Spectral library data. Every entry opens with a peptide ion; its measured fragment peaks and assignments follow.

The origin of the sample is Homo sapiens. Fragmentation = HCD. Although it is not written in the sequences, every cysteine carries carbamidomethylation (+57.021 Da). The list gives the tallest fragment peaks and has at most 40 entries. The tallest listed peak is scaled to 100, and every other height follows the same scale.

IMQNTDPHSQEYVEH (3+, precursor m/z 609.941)
101.072 23 Imm-Q
102.056 9 Imm-E
104.054 36 Imm-M
110.072 57 Imm-H
129.103 18
130.088 12
136.077 16 Imm-Y
147.114 19
149.075 23
156.078 100 y1
166.062 10
169.135 92
183.114 10
207.126 9 int(PH-CO)
217.138 84 a2
226.084 11
235.121 48 int(PH)
243.081 10
243.110 11 int(QN)
245.133 13 b2
249.100 15
260.108 56 int(MQ)
267.110 27 y2-H2O
285.120 25 y2
355.072 29
373.192 23 b3
384.190 12 y3
441.176 22
514.727 15 y8++
547.255 10 y4
554.252 13 y9-H2O++
554.749 13 y9-H2O++ isotope
563.255 56 y9++
749.333 17
783.834 15 y13-NH3++
848.403 22
891.390 22 y7
961.489 39
970.428 14
1125.509 16 y9
Match probability: 0.99

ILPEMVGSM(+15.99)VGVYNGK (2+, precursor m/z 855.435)
120.081 3
129.102 7 y1-H2O
136.076 4 Imm-Y
155.082 5
199.108 13
199.181 15 a2
204.135 5 y2
214.087 4
227.103 35
227.176 6 b2
302.150 14
318.178 7 y3
326.084 9
328.080 14
358.144 29
385.189 5
429.216 6
449.186 14
451.184 10
457.212 7
464.215 5 y4-NH3
474.155 3
475.149 4
481.241 15 y4
563.229 17
565.231 25
627.228 10
628.231 34
629.227 100
637.331 11 y6
736.400 5 y7
775.330 3
963.493 10 y10-CH4SO
970.465 4 y9
1027.490 11 y10
1062.562 5 y11-CH4SO
1126.558 5 y11
1193.602 4 y12-CH4SO
1257.596 5 y12
1419.694 3 y14-CH4SO
Match probability: 0.99

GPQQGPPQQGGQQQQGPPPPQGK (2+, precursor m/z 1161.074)
126.055 14
126.372 9
138.055 99
161.565 9
168.066 49
186.076 33
188.501 8
204.087 77
303.886 27
366.140 17
429.245 18 y4
526.297 59 y5
563.131 11
623.349 67 y6
628.378 19
720.404 64 y7
767.742 8
777.427 37 y8
801.369 16
833.018 9
846.951 9
878.938 11 y17++
927.467 100 y18++
936.635 10
948.746 10
955.976 18 y19++
956.477 32 y19++ isotope
1020.004 14 y20++
1031.508 14
1033.536 9 y10
1040.022 10
1080.022 16
1133.055 12
1141.558 16
1152.558 14 prec-NH3++
1346.683 11 y13
1403.699 46 y14
1756.867 11 y17
1853.915 10 y18
1892.343 10
Match probability: 0.99

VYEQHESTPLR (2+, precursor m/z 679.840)
101.071 38 Imm-Q
110.072 52 Imm-H
129.102 19
136.076 55 Imm-Y
147.113 24
156.077 24
175.119 40 y1
194.041 24
194.052 23
235.144 90 a2
240.098 8
249.098 9
263.139 58 b2
378.141 19
385.255 32 y3
392.181 20 b3
420.221 46 y7++
475.243 41 y8-H2O++
475.741 42 y8-NH3++
484.251 9 y8++
486.302 19 y4
496.215 9
497.216 9
531.255 8
531.303 18
539.766 46 y9-H2O++
548.773 40 y9++
573.337 64 y5
629.307 9 a5
630.304 67 y10++
636.824 41
657.300 20 b5
670.833 11 prec-H2O++
671.326 26 prec-NH3++
702.376 87 y6
786.344 10 b6
839.436 100 y7
950.474 11 y8-NH3
967.495 52 y8
1096.537 65 y9
Match probability: 0.99